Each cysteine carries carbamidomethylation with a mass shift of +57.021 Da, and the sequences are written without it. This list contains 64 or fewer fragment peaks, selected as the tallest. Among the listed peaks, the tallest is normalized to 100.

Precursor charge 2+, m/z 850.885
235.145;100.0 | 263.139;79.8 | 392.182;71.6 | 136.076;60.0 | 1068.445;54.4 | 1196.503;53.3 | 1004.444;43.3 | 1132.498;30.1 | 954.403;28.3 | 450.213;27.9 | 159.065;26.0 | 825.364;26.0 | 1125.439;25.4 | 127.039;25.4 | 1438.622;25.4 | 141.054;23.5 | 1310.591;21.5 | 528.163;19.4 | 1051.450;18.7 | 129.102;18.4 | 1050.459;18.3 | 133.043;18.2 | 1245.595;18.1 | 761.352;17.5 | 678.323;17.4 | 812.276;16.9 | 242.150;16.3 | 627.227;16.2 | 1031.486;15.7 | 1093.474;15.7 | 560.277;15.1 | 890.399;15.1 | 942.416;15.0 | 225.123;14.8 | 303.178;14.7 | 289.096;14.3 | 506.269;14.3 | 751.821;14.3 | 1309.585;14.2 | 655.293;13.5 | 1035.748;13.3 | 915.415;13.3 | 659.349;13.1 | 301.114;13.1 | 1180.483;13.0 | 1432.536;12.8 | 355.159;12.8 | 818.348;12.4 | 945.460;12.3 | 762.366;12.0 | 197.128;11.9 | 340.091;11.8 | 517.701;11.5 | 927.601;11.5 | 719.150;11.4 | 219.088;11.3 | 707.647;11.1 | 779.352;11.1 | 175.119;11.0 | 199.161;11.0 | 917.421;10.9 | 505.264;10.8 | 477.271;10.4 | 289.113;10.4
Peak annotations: y1 = 175.119 | y2 = 303.178 | y3 = 450.213 | y5 = 678.323 | y6 = 825.364 | y7 = 954.403 | y8 = 1068.445 | y9 = 1196.503 | y10 = 1309.585 | y10(2+) = 655.293 | y11 = 1438.622 | b2 = 263.139 | b3 = 392.182 | b4 = 505.264 | y6-CH4SO = 761.352 | y7-CH4SO = 890.399 | y8-CH4SO = 1004.444 | y9-CH4SO = 1132.498 | y10-CH4SO = 1245.595 | a2 = 235.145 | a4 = 477.271 | internal-LQ = 242.150 | immonium Y = 136.076 | y6-CH4SO isotope = 762.366 | y10 isotope = 1310.591
Peptide call: YVELQNEM[Oxidation]EVM[Oxidation]QR, 0.99
Modified residues: oxidation on M8 and oxidation on M11; Elemental formula: C70H113N19O26S2; Calculated monoisotopic mass: 1699.7546 Da; Matched intensity: 58%; Backbone bonds with an ion: 10 of 12; Source protein: Root phototropism protein 3 (RPT3, Q9FMF5); Residues: 671-683; Protein's organism: Arabidopsis thaliana; Neutral mass: 1699.755 Da; Residues whose order the peaks leave open: Y1-V2, E9-V10

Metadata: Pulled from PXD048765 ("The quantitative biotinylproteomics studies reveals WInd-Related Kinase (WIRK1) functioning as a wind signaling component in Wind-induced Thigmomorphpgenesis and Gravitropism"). The sample derives from Arabidopsis thaliana. Recorded for this sample: material: aerial parts; treatment: wind 4 m/s for 5 min; genotype: MKK1-TurboID transgenic. MS/MS acquired on Orbitrap Fusion Lumos.